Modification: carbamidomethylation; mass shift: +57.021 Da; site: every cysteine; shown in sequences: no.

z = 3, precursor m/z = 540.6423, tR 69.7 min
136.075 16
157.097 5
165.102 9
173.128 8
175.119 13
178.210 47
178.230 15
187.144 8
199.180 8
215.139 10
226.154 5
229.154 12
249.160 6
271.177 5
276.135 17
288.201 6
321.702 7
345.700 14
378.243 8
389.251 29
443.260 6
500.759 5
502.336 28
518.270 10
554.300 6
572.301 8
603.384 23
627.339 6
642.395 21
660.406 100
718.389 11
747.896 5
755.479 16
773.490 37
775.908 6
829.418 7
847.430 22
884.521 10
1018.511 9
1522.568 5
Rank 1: FQK(gg)SIELGTLTIR
Confidence: 0.99
Mods: a diglycine remnant of ubiquitin on K3 | Formula: C72H122N20O22 | Bond coverage: 10 of 12 | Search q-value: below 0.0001 | Protein's organism: Homo sapiens | Order not fixed by the main ion series: F1-Q2, S4-I5
Peak annotations:
| m/z | ion |
|---|---|
| 660.406 | y6 |
| 773.490 | y7 |
| 389.251 | y3 |
| 502.336 | y4 |
| 603.384 | y5 |
| 847.430 | b6 |
| 642.395 | y6-H2O |
| 276.135 | b2 |
| 755.479 | y7-H2O |
| 175.119 | y1 |
| 718.389 | b5 |
| 215.139 | int. TL |
| 884.521 | y8-H2O |
| 518.270 | b3 |
| 187.144 | int. TL-CO |
| 572.301 | int. K(gg)SIE |
| 378.243 | y7-H2O²⁺ |
| 829.418 | b6-H2O |
| 321.702 | y6-H2O²⁺ |
| 443.260 | y8-NH3²⁺ |
| 288.201 | y2 |
| 271.177 | y2-NH3 |
| 500.759 | b8-NH3²⁺ |

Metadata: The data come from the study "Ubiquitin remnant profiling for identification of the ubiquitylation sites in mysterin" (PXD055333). The biological material was derived from Homo sapiens. HEK293T lysates trypsin-digested; K-ε-GG ubiquitin remnant peptides enriched (PTMScan kit); EASY-nLC 1200 C18 120-min gradient; Orbitrap Fusion Lumos DDA, HCD 30%. Sample details: strain: HEK293T; material: cells; genotype: mysterin RING finger mutant (H4014N) overexpression; extract: K-ε-GG ubiquitin remnant peptide enrichment. Proteolysis was carried out with trypsin. Data were collected with HCD fragmentation on Orbitrap Fusion Lumos.